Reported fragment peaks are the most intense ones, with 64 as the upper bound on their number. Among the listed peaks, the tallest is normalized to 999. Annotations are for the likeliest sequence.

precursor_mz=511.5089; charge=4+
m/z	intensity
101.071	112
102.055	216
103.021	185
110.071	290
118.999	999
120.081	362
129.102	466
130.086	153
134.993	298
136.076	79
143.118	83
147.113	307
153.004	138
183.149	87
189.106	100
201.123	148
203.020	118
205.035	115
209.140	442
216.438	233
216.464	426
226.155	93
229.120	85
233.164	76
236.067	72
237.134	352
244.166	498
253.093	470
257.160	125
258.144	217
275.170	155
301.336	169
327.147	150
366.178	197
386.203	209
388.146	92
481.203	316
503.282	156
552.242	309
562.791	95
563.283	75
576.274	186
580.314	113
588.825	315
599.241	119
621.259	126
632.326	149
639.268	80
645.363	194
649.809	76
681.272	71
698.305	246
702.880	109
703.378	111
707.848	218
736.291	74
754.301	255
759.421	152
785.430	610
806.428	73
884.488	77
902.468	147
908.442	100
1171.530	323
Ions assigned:
147.113  y1+ +K
275.170  y2+ +Q
503.282  y4+ +VE
632.326  y5+ +E
588.825  y9++
645.363  y10++ +L
702.880  y11++ +D
253.093  b2+ +DH
366.178  b3+ +L
481.203  b4+ +D
552.242  b5+ +A
639.268  b6+ +S
754.301  b7+ +D
576.274  b10++ +LQR
649.809  b11++ +F
129.102  y1-H2O+
130.086  y1-NH3+
257.160  y2-H2O+
258.144  y2-NH3+
386.203  y3-H2O+
580.314  y9-NH3++
621.259  b6-H2O+
736.291  b7-H2O+
101.071  immonium Q
102.055  immonium E
110.071  immonium H
120.081  immonium F
703.378  y11++ M+1
Candidates:
1) DHLDASDLQRFLEVEQK | 99%
Elemental formula: C88H139N25O31
Mass error: -0.2 ppm
Bond coverage: 13 of 16
Source protein: 1-phosphatidylinositol 4,5-bisphosphate phosphodiesterase eta-2 (Plch2, A2AP18)
Taxon: Mus musculus
Measured neutral mass: 2042.006 Da
Residues the ladder does not order: D1-H2, Q9-R10, V14-E15

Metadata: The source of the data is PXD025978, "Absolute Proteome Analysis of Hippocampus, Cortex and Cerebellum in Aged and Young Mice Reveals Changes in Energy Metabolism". Organism(s): Mus musculus. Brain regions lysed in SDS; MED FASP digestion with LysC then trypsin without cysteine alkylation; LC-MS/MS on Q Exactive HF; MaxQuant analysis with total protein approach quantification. The sample: strain: C57BL/10J; extract: SDS lysate, MED FASP LysC and trypsin digest. Enzyme: trypsin. These are HCD spectra acquired on Q Exactive HF.